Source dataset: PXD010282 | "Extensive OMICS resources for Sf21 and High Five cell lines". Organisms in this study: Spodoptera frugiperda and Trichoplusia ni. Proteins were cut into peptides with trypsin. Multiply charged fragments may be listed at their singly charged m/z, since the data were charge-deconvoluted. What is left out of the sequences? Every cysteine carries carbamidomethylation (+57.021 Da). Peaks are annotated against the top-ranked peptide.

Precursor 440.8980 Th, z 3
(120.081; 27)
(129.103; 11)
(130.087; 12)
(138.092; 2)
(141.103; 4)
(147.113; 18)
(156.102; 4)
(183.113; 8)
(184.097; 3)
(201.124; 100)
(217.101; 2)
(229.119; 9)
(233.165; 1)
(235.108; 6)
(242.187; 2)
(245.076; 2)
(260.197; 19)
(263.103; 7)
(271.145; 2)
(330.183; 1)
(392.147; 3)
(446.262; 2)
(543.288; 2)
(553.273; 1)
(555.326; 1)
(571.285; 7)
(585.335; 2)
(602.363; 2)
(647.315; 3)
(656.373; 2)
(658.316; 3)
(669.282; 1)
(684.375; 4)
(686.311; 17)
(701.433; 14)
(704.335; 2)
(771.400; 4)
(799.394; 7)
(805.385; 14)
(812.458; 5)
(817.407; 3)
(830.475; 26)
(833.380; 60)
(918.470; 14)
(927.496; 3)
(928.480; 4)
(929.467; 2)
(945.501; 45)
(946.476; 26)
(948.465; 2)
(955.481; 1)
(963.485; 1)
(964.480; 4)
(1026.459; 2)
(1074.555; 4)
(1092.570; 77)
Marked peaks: 120.081 imm F, 129.103 y1-H2O, 130.087 y1-NH3, 147.113 y1, 201.124 a2, 229.119 b2, 235.108 FD-CO internal, 242.187 y2-H2O, 245.076 DE internal, 260.197 y2, 263.103 FD internal, 392.147 FDE internal, 446.262 y4, 585.335 y5-NH3, 602.363 y5, 701.433 y6, 812.458 y7-H2O, 830.475 y7, 927.496 y8-H2O, 928.480 y8-NH3, 945.501 y8, 1074.555 y9-H2O, 1092.570 y9
Potential peptides:
- DLFDEVRGEIK	99%
Precursor mass error: +0.0 ppm; Share of listed intensity explained: 65%; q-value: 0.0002; Organism: Trichoplusia ni; Residues whose order the peaks leave open: D1-L2, G8-E9